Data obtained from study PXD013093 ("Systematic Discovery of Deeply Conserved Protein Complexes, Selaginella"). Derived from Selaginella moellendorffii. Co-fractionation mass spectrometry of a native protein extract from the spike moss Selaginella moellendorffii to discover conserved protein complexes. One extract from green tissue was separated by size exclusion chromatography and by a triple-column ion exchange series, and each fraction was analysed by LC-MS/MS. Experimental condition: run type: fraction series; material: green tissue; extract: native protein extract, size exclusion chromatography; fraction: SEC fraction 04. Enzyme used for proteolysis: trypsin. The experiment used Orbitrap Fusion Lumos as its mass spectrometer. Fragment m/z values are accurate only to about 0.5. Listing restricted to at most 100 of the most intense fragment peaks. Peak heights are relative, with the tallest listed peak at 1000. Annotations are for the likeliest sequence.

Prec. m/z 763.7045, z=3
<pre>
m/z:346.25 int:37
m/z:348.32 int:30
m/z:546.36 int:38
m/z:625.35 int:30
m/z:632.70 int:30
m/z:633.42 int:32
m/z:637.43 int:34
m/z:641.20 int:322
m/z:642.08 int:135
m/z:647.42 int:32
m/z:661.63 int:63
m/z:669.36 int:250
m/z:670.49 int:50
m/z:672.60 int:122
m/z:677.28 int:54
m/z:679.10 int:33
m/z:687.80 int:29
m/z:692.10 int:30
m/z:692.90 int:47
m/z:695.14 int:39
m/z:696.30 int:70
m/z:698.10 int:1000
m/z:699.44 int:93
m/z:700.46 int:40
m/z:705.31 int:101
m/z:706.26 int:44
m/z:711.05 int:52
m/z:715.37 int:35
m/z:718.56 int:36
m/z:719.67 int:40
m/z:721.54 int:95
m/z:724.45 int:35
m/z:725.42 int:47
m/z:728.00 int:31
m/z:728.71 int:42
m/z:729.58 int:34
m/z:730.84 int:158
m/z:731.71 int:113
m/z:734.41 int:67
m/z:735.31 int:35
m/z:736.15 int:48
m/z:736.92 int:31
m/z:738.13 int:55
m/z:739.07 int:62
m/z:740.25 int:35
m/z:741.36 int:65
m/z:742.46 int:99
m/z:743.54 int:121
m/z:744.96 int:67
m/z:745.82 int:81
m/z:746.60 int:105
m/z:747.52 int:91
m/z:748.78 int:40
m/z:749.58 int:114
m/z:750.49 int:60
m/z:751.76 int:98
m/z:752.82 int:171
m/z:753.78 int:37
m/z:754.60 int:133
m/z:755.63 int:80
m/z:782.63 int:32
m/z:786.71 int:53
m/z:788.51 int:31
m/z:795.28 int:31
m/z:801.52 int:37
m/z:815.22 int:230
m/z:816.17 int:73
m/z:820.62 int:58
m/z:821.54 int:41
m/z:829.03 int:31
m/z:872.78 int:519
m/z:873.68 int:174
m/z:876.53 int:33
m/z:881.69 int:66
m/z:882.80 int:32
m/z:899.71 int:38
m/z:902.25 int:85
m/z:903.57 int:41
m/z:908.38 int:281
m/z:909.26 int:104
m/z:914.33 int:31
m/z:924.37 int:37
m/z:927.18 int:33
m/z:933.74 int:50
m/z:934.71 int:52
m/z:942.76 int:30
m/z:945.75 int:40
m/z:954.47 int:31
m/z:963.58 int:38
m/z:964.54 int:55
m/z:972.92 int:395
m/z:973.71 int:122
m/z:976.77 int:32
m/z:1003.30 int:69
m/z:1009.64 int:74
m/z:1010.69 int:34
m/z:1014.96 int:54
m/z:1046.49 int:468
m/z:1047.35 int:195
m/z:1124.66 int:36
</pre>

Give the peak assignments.
749.58 (y6+); 1046.49 (y9+); 641.20 (y11++); 705.31 (y12++); 815.22 (y14++); 872.78 (y15++); 908.38 (y16++); 972.92 (y17++); 698.10 (y18+++); 730.84 (y19+++); 346.25 (b3+); 546.36 (b5+); 750.49 (y6+ M+1); 1047.35 (y9+ M+1)

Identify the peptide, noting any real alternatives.
  VVM[Oxidation]EADGYQPHLIAPEQGYR - almost certain

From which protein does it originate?
Uncharacterized protein DL1A-1 (DL1A-1, D8SVZ5), residues 391 to 410.